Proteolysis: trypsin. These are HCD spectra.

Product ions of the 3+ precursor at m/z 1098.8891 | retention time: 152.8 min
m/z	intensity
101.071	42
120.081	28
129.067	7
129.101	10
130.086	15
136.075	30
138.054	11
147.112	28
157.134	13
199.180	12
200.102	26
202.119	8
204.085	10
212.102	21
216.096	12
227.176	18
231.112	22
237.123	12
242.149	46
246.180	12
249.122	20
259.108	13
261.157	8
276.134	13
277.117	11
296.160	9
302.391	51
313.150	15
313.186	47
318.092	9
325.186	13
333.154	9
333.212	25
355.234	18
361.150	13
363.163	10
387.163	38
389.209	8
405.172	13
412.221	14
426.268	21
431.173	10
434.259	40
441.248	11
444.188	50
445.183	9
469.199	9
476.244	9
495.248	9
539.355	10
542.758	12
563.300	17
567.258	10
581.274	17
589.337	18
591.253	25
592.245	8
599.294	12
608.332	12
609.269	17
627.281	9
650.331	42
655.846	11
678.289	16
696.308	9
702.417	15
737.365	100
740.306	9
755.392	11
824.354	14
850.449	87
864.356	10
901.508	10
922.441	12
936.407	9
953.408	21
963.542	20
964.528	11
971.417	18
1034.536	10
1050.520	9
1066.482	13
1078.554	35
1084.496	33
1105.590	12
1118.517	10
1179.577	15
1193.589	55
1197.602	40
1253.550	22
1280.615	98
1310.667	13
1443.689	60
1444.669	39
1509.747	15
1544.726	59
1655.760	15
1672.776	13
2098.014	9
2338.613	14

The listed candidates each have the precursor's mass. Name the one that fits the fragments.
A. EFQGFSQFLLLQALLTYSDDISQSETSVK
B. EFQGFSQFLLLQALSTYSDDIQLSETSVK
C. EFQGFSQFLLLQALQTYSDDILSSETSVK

C
Ion types: b and y; matched: 18 for A, 18 for B and 26 for C.

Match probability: 99%
Peaks accounted for:
m/z 147.112: y1 +K
m/z 246.180: y2 +V
m/z 333.212: y3 +S
m/z 434.259: y4 +T
m/z 563.300: y5 +E
m/z 650.331: y6 +S
m/z 737.365: y7 +S
m/z 850.449: y8 +L
m/z 963.542: y9 +I
m/z 1078.554: y10 +D
m/z 1193.589: y11 +D
m/z 1280.615: y12 +S
m/z 1443.689: y13 +Y
m/z 1544.726: y14 +T
m/z 1672.776: y15 +Q
m/z 2098.014: y19
m/z 277.117: b2 +EF
m/z 405.172: b3 +Q
m/z 609.269: b5 +GF
m/z 696.308: b6 +S
m/z 824.354: b7 +Q
m/z 971.417: b8 +F
m/z 1084.496: b9 +L
m/z 1197.602: b10 +L
m/z 1310.667: b11 +L
m/z 1509.747: b13 +QA
m/z 129.101: y1-H2O
m/z 130.086: y1-NH3
m/z 1655.760: y15-NH3
m/z 259.108: b2-H2O
m/z 387.163: b3-H2O
m/z 444.188: b4-H2O
m/z 591.253: b5-H2O
m/z 592.245: b5-NH3
m/z 678.289: b6-H2O
m/z 953.408: b8-H2O
m/z 1066.482: b9-H2O
m/z 1179.577: b10-H2O
m/z 249.122: a2
m/z 581.274: a5
m/z 199.180: internal-LL-CO
m/z 200.102: internal-QA
m/z 216.096: internal-SQ
m/z 227.176: internal-LL
m/z 242.149: internal-LQ
m/z 261.157: internal-FL
m/z 276.134: internal-FQ
m/z 313.186: internal-LQA
m/z 318.092: internal-SDD
m/z 333.154: internal-FQG
m/z 355.234: internal-LLQ
m/z 363.163: internal-FSQ
m/z 426.268: internal-LLQA
m/z 431.173: internal-SDDI
m/z 441.248: internal-QALQ
m/z 476.244: internal-SQFL
m/z 101.071: imm. Q
m/z 120.081: imm. F
m/z 136.075: imm. Y
m/z 445.183: b4-H2O 13C
m/z 1444.669: y13 13C